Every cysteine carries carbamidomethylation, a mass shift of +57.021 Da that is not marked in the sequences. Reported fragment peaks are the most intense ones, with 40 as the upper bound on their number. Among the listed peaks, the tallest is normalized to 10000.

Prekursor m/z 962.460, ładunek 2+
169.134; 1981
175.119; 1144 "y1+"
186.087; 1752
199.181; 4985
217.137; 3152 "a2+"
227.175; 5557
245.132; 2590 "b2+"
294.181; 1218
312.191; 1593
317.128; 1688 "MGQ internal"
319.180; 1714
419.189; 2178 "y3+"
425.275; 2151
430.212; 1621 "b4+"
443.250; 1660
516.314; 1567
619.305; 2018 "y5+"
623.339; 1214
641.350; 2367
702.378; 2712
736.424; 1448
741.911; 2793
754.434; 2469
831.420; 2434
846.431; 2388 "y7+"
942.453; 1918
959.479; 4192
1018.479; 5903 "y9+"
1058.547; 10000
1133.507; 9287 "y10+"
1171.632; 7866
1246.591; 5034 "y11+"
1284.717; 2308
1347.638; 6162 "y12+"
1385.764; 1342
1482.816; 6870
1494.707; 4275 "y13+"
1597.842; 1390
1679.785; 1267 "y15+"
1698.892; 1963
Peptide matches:
1) LMGQFTIDGDNLTVDER	confident, 99%
PTMs: none; Intensity explained: 39%; Bonds covered: 10 of 16; Species: Synechocystis sp.
Probable co-eluting peptide: ILTDPTLIVQEGEAAQVK, charge 2, m/z 963.03; its peaks: b2+ = 227.175 | b4+ = 443.250 | y5+ = 516.314 | b6+ = 641.350 | y7+ = 702.378 | b7+ = 754.434 | y8+ = 831.420 | y9+ = 959.479 | y10+ = 1058.547 | y11+ = 1171.632 | y12+ = 1284.717 | y13+ = 1385.764 | y14+ = 1482.816 | y15+ = 1597.842 | y16+ = 1698.892

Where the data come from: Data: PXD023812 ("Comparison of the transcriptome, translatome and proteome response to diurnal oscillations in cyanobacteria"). The specimen is from Synechocystis sp. PCC 6803 substr. GT-I. Sample conditions: strain: PCC 6803 substrain GT-I; material: cells; medium: BG-11; setting: turbidostat photobioreactor, artificial day-night light regime, 7% CO2. Proteins were proteolysed with trypsin. Data were collected with HCD fragmentation on Q Exactive HF.